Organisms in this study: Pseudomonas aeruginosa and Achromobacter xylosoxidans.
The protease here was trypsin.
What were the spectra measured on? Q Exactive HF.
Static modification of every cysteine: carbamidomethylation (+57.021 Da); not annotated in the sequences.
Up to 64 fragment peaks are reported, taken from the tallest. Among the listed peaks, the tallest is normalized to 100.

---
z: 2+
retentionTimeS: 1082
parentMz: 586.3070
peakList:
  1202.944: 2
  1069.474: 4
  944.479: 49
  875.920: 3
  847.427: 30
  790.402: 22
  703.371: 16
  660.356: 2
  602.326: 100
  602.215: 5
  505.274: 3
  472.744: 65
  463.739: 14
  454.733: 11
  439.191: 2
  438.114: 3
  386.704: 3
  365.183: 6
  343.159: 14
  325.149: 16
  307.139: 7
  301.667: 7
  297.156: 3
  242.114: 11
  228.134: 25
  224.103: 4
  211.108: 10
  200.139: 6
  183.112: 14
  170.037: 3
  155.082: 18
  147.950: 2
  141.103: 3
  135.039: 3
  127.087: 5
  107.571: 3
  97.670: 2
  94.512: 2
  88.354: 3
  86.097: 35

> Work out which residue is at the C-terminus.
The residue is arginine (R).

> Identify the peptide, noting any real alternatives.
LNPGSTPATTGR
Certainty: 99%

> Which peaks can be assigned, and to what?
86.097 (imm L/I) | 127.087 (int PG-CO) | 155.082 (int PG) | 200.139 (a2) | 211.108 (b2-NH3) | 224.103 (int PGS-H2O) | 228.134 (b2) | 242.114 (int PGS) | 301.667 (y6^2+) | 343.159 (int PGST) | 365.183 (b4-NH3) | 386.704 (y8-H2O^2+) | 463.739 (y10-H2O^2+) | 472.744 (y10^2+) | 505.274 (y5) | 602.326 (y6) | 703.371 (y7) | 790.402 (y8) | 847.427 (y9) | 944.479 (y10)

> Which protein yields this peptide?
Negative regulator of flagellin synthesis (flgM, G3XCL4, Pseudomonas aeruginosa), residues 8 to 19.

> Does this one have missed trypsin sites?
There are none.

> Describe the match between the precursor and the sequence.
The calculated value is m/z 586.3069, and the resulting error is +0.1 ppm.

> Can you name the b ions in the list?
b2.